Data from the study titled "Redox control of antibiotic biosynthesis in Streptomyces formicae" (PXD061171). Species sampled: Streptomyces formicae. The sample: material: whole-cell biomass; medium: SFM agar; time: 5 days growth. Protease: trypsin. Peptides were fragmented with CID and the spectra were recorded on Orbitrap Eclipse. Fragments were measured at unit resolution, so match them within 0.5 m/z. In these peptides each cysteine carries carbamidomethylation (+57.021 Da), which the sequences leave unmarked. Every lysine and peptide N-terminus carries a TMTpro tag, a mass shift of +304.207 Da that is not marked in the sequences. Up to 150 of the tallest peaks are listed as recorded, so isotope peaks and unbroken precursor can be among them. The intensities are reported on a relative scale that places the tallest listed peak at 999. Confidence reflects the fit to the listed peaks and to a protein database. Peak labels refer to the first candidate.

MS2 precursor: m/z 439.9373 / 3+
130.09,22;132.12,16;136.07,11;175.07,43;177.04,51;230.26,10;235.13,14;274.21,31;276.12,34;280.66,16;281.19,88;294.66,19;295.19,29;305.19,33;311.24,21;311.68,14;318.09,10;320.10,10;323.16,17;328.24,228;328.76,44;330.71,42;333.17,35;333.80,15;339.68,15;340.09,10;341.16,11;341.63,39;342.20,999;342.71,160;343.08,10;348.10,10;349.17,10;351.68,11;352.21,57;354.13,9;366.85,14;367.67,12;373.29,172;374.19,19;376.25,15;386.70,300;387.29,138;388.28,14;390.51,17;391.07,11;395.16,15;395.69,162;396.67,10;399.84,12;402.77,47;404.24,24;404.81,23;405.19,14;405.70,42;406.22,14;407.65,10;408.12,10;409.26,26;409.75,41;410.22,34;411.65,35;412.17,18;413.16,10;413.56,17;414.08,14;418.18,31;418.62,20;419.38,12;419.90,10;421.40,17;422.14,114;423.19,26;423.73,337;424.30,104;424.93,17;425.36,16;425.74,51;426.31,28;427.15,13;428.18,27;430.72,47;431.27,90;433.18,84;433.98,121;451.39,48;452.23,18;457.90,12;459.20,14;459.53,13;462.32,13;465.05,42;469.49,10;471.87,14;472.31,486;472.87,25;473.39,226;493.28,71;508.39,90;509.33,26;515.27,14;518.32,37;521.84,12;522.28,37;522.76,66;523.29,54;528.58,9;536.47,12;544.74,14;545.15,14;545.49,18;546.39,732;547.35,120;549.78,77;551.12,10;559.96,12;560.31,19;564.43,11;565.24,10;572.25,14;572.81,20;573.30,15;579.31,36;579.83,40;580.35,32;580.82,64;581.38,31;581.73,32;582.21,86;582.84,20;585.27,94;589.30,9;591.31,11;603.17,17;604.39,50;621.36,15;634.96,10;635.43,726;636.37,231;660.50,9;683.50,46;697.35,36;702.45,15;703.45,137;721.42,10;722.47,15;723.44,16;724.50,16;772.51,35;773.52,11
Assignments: 175.07 (y1+) | 274.21 (y2+) | 373.29 (y3+) | 472.31 (y4+) | 635.43 (y5+) | 772.51 (y6+) | 386.70 (y6++) | 433.18 (b2+) | 546.39 (b3+) | 683.50 (b4+) | 342.20 (b4++) | 423.73 (b5++) | 433.98 (p-H2O+++) | 374.19 (y3+ 13C) | 547.35 (b3+ 13C) | 636.37 (y5+ 13C) | 773.52 (y6+ 13C)
Possible peptides:
* AGLHYVVVR (prob. 99%)
Mods: only the fixed ones
Monoisotopic mass: 1316.7889 Da
Precursor mass error: +0.9 ppm
Bond coverage: 7 of 8
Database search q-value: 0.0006
Organism: Streptomyces formicae
Precursor neutral mass: 1316.790 Da